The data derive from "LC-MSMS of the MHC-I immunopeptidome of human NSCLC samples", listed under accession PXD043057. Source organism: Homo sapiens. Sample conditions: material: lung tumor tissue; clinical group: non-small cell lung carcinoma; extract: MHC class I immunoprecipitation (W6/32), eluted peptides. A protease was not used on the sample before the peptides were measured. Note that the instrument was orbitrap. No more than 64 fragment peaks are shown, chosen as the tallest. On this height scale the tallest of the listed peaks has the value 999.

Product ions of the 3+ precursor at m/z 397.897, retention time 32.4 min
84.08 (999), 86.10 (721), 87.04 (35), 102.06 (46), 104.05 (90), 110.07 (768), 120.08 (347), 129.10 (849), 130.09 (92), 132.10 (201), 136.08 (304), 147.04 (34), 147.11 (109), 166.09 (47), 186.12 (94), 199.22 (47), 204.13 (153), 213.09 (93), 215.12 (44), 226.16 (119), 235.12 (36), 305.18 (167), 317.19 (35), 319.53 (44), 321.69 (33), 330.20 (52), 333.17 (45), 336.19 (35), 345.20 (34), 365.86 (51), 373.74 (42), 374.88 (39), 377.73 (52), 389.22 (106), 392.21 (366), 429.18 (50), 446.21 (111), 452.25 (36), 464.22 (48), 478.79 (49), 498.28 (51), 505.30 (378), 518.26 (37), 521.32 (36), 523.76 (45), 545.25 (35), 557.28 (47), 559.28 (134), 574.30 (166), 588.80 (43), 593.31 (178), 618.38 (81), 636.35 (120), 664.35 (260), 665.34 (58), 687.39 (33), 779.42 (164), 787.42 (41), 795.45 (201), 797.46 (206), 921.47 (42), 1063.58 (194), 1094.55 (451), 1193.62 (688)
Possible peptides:
1. KMADKILSTGK | 99%
PTMs: none | Elemental formula: C51H94N14O16S | Monoisotopic mass: 1190.6693 Da | Intensity explained: 46% | Bond coverage: 8 of 10 | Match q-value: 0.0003 | Neutral mass: 1190.669 Da
Fragment matches: imm. K-NH3 at 84.08, y1-H2O at 129.10, imm. L/I at 86.10, y5 at 505.30, y4 at 392.21, y10 at 1063.58, y3 at 305.18, b5 at 574.30, y2 at 204.13, b4 at 446.21, y1 at 147.11, y2-H2O at 186.12, y1-NH3 at 130.09, imm. M at 104.05, y6 at 618.38, b4-NH3 at 429.18, b5-NH3 at 557.28, y7++ at 373.74, b6 at 687.39